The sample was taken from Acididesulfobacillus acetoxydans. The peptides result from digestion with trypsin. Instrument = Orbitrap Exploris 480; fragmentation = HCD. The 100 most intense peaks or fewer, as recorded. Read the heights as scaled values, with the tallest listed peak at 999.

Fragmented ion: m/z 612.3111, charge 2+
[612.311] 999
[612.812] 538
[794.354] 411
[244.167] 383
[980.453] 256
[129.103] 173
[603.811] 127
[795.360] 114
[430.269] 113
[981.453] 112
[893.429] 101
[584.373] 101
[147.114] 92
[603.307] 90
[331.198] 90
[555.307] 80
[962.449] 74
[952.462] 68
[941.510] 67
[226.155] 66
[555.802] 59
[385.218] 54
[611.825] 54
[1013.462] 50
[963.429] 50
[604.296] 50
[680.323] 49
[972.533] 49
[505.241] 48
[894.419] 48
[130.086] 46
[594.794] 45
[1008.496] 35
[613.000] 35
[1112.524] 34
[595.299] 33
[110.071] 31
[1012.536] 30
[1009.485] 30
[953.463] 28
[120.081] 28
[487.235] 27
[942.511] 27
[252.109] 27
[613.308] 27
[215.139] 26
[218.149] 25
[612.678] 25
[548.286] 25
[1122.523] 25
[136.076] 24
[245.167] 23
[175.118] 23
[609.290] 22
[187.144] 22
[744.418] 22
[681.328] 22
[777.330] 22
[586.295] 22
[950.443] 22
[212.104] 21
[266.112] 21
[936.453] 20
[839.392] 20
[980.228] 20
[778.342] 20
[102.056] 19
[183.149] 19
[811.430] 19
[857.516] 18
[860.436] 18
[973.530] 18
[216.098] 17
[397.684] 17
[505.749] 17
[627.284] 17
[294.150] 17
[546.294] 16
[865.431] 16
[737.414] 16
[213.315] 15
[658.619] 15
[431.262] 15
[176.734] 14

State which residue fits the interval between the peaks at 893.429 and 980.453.
The gap equals 87.024 and corresponds to serine (S), which has a residue mass of 87.032.

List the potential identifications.
RIDYMDVSPK, confident, 99%

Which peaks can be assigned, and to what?
y1 at 147.114 | y2 at 244.167 | y3 at 331.198 | y4 at 430.269 | y7 at 839.392 | b3 at 385.218 | b4 at 548.286 | b6 at 794.354 | b6^2 at 397.684 | b7 at 893.429 | b8 at 980.453 | y1-H2O at 129.103 | y1-NH3 at 130.086 | y2-H2O at 226.155 | b6-NH3 at 777.330 | b8-H2O at 962.449 | b8-NH3 at 963.429 | a7 at 865.431 | a8 at 952.462 | prec-H2O^2 at 603.307 | prec^2 at 612.311 | Imm-Y at 136.076 | prec-H2O^2 iso1 at 603.811 | prec^2 iso1 at 612.812 | prec^2 iso2 at 613.308 | b6 iso1 at 795.360 | a8 iso1 at 953.463 | b8 iso1 at 981.453

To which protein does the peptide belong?
DNA-directed RNA polymerase subunit beta (rpoB, A0A8S0VVU2), residues 519 to 528.

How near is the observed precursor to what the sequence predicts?
The theoretical value, m/z 612.3081, yields a relative error of +4.9 ppm.

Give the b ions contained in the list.
b3, b4, b6, b7 and b8.